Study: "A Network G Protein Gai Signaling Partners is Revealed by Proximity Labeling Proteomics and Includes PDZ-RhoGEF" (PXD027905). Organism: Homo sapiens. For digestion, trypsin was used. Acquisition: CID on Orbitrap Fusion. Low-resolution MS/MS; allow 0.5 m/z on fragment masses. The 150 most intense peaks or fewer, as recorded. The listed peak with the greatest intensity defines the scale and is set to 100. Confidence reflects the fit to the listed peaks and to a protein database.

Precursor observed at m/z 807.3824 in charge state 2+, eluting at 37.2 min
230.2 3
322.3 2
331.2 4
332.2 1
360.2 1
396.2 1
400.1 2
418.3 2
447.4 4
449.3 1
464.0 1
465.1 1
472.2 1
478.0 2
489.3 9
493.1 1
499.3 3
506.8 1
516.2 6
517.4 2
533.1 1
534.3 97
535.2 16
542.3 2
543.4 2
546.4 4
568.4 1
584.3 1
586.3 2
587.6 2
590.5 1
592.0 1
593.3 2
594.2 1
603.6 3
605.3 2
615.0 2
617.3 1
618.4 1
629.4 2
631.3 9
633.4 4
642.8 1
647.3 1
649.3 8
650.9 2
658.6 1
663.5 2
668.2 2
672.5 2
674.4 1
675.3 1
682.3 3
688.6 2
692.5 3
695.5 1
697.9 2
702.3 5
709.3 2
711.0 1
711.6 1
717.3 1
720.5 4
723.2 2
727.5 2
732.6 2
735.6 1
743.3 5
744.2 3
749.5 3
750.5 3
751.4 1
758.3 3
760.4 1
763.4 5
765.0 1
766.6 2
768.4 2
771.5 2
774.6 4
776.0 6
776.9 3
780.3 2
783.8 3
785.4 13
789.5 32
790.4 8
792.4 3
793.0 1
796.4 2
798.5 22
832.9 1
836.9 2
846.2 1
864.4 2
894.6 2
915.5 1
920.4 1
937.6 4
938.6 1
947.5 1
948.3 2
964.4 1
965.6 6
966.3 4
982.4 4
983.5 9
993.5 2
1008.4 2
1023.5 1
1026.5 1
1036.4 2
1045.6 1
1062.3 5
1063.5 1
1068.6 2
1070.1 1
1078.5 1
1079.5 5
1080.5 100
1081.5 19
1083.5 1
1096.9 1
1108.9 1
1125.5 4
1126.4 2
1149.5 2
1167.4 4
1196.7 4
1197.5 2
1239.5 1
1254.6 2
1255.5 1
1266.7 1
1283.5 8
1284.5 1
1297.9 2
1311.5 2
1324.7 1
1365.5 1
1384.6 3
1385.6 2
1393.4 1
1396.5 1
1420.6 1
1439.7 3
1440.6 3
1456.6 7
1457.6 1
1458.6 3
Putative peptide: [TMT6plex]-TSAGSSSGTN[Deamidated]SSGQR
Estimated confidence: 0.99
Mods: a TMT 6/10/11-plex tag on the N-terminus and deamidation on N10; Calculated monoisotopic mass: 1612.7492 Da; Error: +0.7 ppm; Explained intensity: 60%; Bond coverage: 11 of 14; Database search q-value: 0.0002; Precursor neutral mass: 1612.750 Da; Order taken from the database: S2-A3, S7-G8, S12-G13
Peak annotations: 1080.5 b10, 534.3 y5, 789.5 b7-H2O, 798.5 p-H2O²⁺, 1081.5 b10 13C, 535.2 y5 13C, 489.3 b3, 631.3 y6-H2O, 790.4 b7-H2O 13C, 649.3 y6, 1283.5 y14, 965.6 b9, 516.2 y5-H2O, 1167.4 b11, 1125.5 y12, 720.5 b6, 331.2 b1, 546.4 b4, 633.4 b5, 692.5 a6, 1440.6 b14 13C, 1439.7 b14, 1126.4 y12 13C, 864.4 b8, 1068.6 y11, 517.4 y5-H2O 13C, 1311.5 b13, 1284.5 y14 13C